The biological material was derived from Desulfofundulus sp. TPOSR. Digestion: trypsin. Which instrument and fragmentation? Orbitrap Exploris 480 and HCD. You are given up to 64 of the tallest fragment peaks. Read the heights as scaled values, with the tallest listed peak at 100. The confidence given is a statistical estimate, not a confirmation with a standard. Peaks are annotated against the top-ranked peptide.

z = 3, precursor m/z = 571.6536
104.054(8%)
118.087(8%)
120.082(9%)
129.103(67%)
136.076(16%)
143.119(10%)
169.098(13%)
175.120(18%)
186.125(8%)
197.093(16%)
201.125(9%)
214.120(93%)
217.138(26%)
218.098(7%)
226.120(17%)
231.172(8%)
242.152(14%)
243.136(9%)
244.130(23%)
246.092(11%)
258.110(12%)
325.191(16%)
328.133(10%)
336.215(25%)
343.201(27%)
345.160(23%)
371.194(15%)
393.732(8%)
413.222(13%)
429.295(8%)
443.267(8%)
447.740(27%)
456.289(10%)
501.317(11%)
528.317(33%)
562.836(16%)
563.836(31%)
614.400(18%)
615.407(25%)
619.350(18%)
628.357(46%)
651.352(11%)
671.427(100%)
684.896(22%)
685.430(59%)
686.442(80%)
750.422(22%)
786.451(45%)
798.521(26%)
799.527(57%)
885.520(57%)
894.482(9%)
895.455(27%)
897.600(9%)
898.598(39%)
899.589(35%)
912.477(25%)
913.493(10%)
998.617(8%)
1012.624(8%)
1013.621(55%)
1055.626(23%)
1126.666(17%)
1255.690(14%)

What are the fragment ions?
y1 at 175.12; y6 at 671.43; y6^2 at 336.22; y7 at 786.45; y7^2 at 393.73; y8 at 885.52; y8^2 at 443.27; y10 at 1055.63; y10^2 at 528.32; y11 at 1126.67; y11^2 at 563.84; y12^2 at 628.36; y13^2 at 684.90; y14^2 at 750.42; b2 at 214.12; b3 at 345.16; y12-18^2 at 619.35; b2-17 at 197.09; b3-17 at 328.13; a2 at 186.13; int(PA) at 169.10; int(VT) at 201.13; int(NM-28) at 218.10; int(AGI) at 242.15; int(IE) at 243.14; int(NM) at 246.09; int(EAG) at 258.11; int(IEAG) at 371.19; M immonium at 104.05

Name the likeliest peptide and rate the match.
VNMIEAGIVDPAKVTR (99%)